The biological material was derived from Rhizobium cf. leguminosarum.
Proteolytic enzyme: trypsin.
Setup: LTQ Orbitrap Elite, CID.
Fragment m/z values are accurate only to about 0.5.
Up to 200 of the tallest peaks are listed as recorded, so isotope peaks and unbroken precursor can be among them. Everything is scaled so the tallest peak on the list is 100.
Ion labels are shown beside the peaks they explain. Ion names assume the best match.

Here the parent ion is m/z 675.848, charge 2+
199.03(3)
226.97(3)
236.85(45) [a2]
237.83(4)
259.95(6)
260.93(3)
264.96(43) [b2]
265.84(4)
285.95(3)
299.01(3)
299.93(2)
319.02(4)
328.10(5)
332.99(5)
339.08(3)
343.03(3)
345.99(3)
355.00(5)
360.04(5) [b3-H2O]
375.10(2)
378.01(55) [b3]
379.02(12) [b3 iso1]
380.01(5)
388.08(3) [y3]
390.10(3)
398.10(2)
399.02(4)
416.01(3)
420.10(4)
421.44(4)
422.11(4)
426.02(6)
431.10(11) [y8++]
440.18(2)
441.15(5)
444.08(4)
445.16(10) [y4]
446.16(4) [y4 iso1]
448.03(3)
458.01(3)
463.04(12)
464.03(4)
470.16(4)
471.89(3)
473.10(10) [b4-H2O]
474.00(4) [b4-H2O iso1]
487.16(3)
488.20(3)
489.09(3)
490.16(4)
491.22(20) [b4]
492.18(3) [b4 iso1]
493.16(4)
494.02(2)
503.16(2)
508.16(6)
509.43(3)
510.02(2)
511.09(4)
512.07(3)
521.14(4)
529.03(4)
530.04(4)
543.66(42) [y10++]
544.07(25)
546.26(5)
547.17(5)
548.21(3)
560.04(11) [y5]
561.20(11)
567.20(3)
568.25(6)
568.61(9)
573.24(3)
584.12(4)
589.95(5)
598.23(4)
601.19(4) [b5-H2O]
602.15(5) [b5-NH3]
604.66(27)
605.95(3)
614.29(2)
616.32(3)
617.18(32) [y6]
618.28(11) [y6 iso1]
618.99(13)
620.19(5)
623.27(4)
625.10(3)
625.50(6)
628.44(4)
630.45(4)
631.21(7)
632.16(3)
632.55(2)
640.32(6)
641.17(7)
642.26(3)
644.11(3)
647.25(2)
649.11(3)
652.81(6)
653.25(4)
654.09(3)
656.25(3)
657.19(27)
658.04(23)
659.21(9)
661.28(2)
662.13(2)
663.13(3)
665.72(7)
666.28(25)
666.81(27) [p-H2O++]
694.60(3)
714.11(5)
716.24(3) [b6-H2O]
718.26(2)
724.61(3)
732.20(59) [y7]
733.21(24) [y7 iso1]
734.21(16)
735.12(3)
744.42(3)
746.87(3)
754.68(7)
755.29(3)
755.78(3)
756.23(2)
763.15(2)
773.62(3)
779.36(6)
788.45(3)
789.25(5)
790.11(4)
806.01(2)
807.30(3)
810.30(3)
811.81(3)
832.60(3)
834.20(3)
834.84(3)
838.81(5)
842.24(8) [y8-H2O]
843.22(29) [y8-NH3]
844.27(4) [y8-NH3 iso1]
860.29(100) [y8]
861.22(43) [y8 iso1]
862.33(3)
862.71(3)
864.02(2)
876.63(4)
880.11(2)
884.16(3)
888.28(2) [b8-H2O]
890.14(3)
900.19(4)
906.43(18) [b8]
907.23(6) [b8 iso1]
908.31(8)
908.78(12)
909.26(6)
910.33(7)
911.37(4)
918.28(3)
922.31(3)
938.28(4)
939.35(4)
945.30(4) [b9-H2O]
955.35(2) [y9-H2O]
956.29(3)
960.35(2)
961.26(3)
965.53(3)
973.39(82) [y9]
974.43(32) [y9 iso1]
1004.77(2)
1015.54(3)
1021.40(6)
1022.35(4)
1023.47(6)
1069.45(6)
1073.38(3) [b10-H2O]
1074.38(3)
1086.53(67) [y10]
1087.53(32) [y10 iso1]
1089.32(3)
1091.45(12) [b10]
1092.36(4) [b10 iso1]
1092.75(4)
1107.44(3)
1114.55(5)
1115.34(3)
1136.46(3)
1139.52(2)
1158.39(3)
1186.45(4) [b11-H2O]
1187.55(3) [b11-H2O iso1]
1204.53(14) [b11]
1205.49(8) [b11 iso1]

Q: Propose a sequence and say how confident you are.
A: TYLLQDGDGQIK, very high

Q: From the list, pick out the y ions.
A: y3, y4, y5, y6, y7, y8, y9 and y10.